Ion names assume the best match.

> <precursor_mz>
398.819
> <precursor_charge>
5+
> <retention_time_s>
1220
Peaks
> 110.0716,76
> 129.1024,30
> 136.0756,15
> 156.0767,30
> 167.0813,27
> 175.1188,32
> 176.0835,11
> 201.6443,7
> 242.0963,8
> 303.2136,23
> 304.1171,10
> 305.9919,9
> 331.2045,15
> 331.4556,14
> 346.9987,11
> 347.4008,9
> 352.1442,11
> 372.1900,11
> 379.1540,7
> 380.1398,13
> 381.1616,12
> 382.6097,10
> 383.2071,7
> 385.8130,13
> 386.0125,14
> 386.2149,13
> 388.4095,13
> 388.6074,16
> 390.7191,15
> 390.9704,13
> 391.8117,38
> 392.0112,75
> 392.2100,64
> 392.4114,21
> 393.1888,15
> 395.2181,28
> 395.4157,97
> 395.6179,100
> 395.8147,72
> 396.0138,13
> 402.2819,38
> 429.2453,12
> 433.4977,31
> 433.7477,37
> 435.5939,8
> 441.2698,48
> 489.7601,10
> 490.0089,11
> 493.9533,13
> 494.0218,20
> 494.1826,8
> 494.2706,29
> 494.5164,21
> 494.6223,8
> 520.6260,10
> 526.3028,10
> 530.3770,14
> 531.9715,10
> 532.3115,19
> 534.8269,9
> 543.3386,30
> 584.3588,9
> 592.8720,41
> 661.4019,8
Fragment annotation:
m/z 175.12: y1 +R
m/z 303.21: y2 +K
m/z 402.28: y3 +V
m/z 201.64: y3++
m/z 530.38: y4 +K
m/z 543.34: y8++
m/z 592.87: y9++ +V
m/z 661.40: y10++ +H
m/z 441.27: y10+++
m/z 531.97: y13+++ +NGT
m/z 347.00: y14^5 +H
m/z 534.83: y8-NH3++
m/z 584.36: y9-NH3++
m/z 242.10: b2-H2O
m/z 379.15: b3-H2O
m/z 380.14: b3-NH3
m/z 494.18: b4-NH3
m/z 395.22: prec-H2O^5
m/z 395.42: prec-NH3^5
m/z 110.07: imm H
m/z 136.08: imm Y
m/z 395.62: prec-NH3^5 isotope
m/z 395.81: prec-NH3^5 2nd isotope
m/z 396.01: prec-NH3^5 3rd isotope
What it could be:
1) QMHNGTHVVRHYKVKR (99%)
Modified residues: none | Molecular formula: C86H140N32O21S | Calculated monoisotopic mass: 1989.0592 Da | Share of listed intensity explained: 49% | Organism: Homo sapiens | Observed mass: 1989.059 Da | Order not shown by the fragments: Q1-M2, N4-T6, V9-Y12

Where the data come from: Sample source (organism): Homo sapiens. Peptides were generated by digestion with trypsin. Note that fragmentation was by HCD.